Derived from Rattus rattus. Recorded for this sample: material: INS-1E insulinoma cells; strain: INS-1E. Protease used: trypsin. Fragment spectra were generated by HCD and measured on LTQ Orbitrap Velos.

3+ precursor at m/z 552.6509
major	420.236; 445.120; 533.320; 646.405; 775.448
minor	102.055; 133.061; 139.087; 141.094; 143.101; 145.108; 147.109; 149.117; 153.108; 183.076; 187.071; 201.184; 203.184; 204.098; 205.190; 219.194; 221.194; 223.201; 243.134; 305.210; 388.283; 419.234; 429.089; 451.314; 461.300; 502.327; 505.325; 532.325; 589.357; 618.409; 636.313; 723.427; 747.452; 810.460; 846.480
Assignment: [iTRAQ8plex]-DLLEASSK[iTRAQ8plex]AN [confident]
Intensity explained: 69%
Protein: DnaJ heat shock protein family (Hsp40) member C15 (Dnajc15, A0A8I6ASF9)
Interpreted peaks: {"420.236": "b(1)", "533.320": "b(2)", "646.405": "b(3)", "775.448": "b(4)", "133.061": "y(1)", "102.055": "immonium E", "505.325": "a(2)", "187.071": "y(2)-NH3", "305.210": "whole tag", "618.409": "a(3)", "204.098": "y(2)", "846.480": "b(5)", "243.134": "int. LE", "747.452": "a(4)", "810.460": "y(5)", "723.427": "y(4)"}